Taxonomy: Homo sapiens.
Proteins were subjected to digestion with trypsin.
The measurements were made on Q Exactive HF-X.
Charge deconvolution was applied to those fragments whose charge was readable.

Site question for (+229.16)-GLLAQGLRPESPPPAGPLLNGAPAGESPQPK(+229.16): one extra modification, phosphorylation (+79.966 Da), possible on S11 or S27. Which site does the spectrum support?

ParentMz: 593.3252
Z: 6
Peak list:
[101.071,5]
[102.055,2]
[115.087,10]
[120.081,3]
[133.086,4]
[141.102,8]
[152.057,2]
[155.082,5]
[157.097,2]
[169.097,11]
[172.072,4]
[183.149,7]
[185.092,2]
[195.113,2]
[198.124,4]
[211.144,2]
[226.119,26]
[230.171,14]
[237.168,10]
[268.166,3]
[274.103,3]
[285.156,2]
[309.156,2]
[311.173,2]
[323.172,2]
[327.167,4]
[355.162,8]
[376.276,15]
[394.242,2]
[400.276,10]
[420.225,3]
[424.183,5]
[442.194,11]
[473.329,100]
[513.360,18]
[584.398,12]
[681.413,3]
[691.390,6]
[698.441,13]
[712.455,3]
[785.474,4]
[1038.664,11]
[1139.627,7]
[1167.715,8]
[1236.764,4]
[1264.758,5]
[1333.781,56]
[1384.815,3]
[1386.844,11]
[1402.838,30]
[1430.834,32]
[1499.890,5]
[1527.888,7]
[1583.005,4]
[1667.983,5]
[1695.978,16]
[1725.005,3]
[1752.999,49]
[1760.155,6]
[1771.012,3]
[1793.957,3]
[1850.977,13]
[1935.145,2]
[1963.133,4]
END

The evidence from y5 at 785.474, y9 at 1139.627 and b16 at 1850.977 fits S11 and not S27. Answer: S11 ((+229.16)-GLLAQGLRPES(+79.97)PPPAGPLLNGAPAGESPQPK(+229.16)).

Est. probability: 99%
Identified fragments:
101.071,imm Q
102.055,imm E
141.102,int. PA-CO
155.082,int. GP
157.097,int. SP-CO
169.097,int. PA
172.072,int. NG
183.149,int. PL-CO
185.092,int. SP
195.113,int. PP
198.124,int. PQ-CO
211.144,int. PL
226.119,int. PQ
230.171,intact tag
237.168,y2 2+
268.166,int. GPL
274.103,int. GES
285.156,int. LNG
323.172,int. PQP
355.162,int. PAGE
376.276,y1
400.276,b2
420.225,int. PPPAG
442.194,int. ESPQ
473.329,y2
513.360,b3
584.398,b4
681.413,y4-NH3
698.441,y4
712.455,b5
785.474,y5
1038.664,b8
1139.627,y9
1236.764,a10
1264.758,b10
1333.781,b11-H3PO4
1430.834,b12-H3PO4
1527.888,b13-H3PO4
1695.978,b15-H3PO4
1752.999,b16-H3PO4
1793.957,b15
1850.977,b16
1963.133,b18-H3PO4